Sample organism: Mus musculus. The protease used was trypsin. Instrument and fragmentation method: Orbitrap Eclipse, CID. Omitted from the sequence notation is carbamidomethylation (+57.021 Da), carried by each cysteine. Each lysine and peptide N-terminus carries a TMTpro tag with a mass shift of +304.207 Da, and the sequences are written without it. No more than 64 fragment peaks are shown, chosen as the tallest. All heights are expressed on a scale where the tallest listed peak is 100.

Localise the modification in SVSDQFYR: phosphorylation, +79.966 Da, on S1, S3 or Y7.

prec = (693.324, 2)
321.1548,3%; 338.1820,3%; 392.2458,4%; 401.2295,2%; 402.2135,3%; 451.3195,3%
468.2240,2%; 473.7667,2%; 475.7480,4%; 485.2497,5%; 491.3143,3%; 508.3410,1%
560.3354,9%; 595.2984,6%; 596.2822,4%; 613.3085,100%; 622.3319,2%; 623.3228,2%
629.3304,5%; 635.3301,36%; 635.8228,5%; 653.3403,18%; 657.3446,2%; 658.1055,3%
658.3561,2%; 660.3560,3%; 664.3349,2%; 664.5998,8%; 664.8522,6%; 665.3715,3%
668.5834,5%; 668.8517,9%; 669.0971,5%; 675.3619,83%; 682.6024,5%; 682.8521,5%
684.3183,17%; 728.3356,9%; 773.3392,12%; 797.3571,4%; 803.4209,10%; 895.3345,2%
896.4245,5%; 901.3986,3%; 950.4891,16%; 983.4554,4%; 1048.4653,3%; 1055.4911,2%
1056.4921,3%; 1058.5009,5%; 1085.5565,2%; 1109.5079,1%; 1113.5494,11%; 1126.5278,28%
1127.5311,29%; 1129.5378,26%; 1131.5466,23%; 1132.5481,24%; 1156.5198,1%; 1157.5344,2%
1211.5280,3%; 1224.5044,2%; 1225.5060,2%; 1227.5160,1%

S3 fits b1 at 392.2458, b2 at 491.3143 and y6 at 895.3345; the alternative, S1, fails to. Evidence: y4 at 613.3085, y5 at 728.3356 and b4 at 773.3392. Fits S3. Does not fit Y7. The site is S3, that is, SVS[Phospho]DQFYR.

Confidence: 0.99
Peak identities:
321.1548 y2-NH3
338.1820 y2
392.2458 b1
468.2240 y3-NH3
485.2497 y3
491.3143 b2
560.3354 b3-H3PO4
595.2984 y4-H2O
596.2822 y4-NH3
613.3085 y4
675.3619 b4-H3PO4
684.3183 parent-H2O++
728.3356 y5
773.3392 b4
797.3571 y6-H3PO4
803.4209 b5-H3PO4
895.3345 y6
896.4245 y7-H3PO4
901.3986 b5
950.4891 b6-H3PO4
1048.4653 b6
1113.5494 b7-H3PO4
1211.5280 b7